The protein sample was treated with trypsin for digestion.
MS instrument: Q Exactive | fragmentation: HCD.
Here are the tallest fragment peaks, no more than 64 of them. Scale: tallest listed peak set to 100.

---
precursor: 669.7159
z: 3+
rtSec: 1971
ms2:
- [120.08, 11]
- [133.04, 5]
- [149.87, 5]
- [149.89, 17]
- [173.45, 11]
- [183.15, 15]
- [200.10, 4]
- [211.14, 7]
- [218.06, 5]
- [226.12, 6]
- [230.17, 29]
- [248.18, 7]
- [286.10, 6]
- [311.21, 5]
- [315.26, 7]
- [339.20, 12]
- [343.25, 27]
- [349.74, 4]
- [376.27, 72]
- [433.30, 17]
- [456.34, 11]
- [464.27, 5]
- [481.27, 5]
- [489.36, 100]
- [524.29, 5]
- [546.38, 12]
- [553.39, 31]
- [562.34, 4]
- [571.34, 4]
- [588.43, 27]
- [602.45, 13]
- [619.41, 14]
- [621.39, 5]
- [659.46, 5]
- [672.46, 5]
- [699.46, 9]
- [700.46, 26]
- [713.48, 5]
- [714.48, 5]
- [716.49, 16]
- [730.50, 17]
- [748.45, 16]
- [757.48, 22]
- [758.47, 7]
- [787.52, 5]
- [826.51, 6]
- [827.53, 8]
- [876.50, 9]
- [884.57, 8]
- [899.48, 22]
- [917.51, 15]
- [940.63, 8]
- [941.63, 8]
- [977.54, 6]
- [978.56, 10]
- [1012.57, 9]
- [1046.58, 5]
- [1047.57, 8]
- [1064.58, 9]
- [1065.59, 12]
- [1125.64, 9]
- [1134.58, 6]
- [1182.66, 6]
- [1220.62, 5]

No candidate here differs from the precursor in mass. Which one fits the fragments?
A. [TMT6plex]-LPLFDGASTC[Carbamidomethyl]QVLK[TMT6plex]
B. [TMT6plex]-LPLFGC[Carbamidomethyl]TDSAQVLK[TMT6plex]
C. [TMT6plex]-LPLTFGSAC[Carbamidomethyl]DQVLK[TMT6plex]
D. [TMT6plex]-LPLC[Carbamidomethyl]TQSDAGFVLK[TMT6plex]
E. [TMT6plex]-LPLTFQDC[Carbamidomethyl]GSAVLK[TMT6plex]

The answer is B.

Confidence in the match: 99%
What each peak is: y1 at 376.27; y2 at 489.36; y3 at 588.43; y4 at 716.49; y5 at 787.52; b1 at 343.25; b3 at 553.39; b4 at 700.46; b5 at 757.48; b6 at 917.51; b9 at 1220.62; y4-NH3 at 699.46; a1 at 315.26; a4 at 672.46; internal PL-CO at 183.15; internal AQ at 200.10; internal PL at 211.14; internal GC[Carbamidomethyl] at 218.06; imm. F at 120.08; imm. C(cam) at 133.04; whole tag at 230.17
Probably co-isolated: [TMT6plex]-ILYEQTSPIQILK[TMT6plex], 3+, precursor 668.74. Ions: b2 at 456.34; y3 at 602.45; b3 at 619.41; y4 at 730.50; b4 at 748.45; b5 at 876.50; y6 at 940.63; b7 at 1064.58